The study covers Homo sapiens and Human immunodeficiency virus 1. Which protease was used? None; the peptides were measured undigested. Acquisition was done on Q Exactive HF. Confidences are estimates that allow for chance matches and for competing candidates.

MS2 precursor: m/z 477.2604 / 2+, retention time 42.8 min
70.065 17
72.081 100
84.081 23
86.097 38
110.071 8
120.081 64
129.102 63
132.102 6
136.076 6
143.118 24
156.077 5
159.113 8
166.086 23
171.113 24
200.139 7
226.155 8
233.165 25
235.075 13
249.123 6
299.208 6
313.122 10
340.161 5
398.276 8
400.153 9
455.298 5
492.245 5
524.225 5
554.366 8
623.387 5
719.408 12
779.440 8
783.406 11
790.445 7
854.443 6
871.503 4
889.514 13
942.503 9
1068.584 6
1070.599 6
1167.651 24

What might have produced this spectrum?
VAKVGVSM(ox)F
Reliability: 99%

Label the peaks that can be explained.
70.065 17 none
72.081 100 imm(V)
84.081 23 imm(K-NH3)
86.097 38 none
110.071 8 none
120.081 64 imm(F)
129.102 63 none
132.102 6 none
136.076 6 none
143.118 24 a2
156.077 5 none
159.113 8 none
166.086 23 y1
171.113 24 b2
200.139 7 internal-AK
226.155 8 none
233.165 25 none
235.075 13 internal-SM(ox)
249.123 6 y2-CH4SO
299.208 6 b3
313.122 10 y2
340.161 5 none
398.276 8 b4
400.153 9 y3
455.298 5 b5
492.245 5 y5-CH4SO
524.225 5 none
554.366 8 b6
623.387 5 b7-H2O
719.408 12 y7-CH4SO
779.440 8 none
783.406 11 y7
790.445 7 y8-CH4SO
854.443 6 y8
871.503 4 none
889.514 13 none
942.503 9 none
1068.584 6 none
1070.599 6 none
1167.651 24 none